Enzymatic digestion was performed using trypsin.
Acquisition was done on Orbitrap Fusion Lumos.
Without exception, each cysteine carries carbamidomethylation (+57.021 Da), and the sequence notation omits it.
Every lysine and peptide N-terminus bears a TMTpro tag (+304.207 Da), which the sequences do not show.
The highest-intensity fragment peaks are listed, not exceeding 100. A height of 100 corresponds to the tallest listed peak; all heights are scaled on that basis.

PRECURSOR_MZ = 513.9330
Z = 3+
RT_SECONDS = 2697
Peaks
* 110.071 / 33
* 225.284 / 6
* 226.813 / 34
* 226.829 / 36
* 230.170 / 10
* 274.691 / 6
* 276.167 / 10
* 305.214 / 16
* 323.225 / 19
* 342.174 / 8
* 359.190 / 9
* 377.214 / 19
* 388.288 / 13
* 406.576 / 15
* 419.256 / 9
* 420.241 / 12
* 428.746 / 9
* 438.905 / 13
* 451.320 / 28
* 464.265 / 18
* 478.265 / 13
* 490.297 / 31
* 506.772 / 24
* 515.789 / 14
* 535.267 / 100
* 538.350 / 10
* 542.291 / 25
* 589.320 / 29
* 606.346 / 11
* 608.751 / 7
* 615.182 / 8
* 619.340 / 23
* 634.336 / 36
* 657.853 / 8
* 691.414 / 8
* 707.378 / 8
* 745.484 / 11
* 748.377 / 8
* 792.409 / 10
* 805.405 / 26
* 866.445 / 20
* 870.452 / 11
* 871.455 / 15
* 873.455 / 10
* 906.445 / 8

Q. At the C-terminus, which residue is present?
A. R = arginine.

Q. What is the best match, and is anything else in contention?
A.
  DDVTGEELTTR (0.99)

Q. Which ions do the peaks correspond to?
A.
535.267,b(2)
634.336,b(3)
490.297,y(4)
805.405,y(7)
619.340,y(5)
377.214,y(3)
305.214,whole tag
420.241,b(1)
606.346,a(3)
792.409,b(5)
276.167,y(2)
748.377,y(6)
906.445,y(8)

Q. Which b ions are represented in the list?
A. b1, b2, b3 and b5.

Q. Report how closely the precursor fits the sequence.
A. Against the calculated m/z of 513.9322, the error is +1.5 ppm.